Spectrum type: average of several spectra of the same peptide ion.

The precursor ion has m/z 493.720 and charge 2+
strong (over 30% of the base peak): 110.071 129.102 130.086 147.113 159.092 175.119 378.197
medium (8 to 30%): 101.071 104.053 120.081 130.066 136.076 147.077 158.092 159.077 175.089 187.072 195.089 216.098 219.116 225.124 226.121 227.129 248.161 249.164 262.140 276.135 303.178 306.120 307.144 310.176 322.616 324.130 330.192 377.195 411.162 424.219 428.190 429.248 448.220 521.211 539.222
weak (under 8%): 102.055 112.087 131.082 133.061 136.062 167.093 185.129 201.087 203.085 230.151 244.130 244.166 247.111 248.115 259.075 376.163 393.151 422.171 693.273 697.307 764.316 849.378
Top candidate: HGESQWN(+0.98)K, 99%
Elemental formula: C42H59N13O15
Calculated mass: 985.4254 Da
Explained intensity: 45%
Bonds covered: 7 of 7
Taxon: Escherichia coli
Order not shown by the fragments: none
What each peak is: immonium Q (101.071), immonium E (102.055), immonium H (110.071), y1-18 (129.102), y1-17 (130.086), y1 (147.113), immonium W (159.092), a2 (167.093), b2 (195.089), y2-18 (244.130), y2 (262.140), b3-18 (306.120), b3 (324.130), b4-18 (393.151), b4 (411.162), y3 (448.220), b5-18 (521.211), b5 (539.222), y7 (849.378)

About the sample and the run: The sample analysed here came from Escherichia coli. How were the ions fragmented? By HCD.